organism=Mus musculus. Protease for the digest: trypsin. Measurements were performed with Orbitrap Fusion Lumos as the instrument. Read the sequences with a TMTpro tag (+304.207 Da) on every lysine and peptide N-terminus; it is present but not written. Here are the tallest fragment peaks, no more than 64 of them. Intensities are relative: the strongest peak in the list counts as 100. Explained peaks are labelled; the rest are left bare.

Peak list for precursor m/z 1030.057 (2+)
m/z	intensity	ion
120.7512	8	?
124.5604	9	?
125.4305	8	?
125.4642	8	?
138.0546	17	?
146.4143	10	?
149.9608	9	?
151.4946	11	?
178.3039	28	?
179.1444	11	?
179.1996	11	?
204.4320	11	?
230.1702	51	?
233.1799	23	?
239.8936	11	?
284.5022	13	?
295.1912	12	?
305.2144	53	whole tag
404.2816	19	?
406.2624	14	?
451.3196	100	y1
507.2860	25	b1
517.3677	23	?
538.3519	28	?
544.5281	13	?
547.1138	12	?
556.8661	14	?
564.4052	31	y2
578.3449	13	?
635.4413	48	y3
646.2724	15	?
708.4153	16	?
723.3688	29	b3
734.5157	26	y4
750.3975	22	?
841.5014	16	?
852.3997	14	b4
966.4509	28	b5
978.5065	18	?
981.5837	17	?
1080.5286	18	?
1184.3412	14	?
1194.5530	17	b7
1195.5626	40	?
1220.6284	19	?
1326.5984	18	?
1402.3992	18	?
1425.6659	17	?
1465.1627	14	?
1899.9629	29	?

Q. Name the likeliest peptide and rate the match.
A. W[Oxidation]TDENIDMVALK
Certainty: 90%
Close rivals: nothing close

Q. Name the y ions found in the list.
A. y1, y2, y3 and y4.

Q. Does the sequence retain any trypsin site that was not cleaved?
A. No missed sites.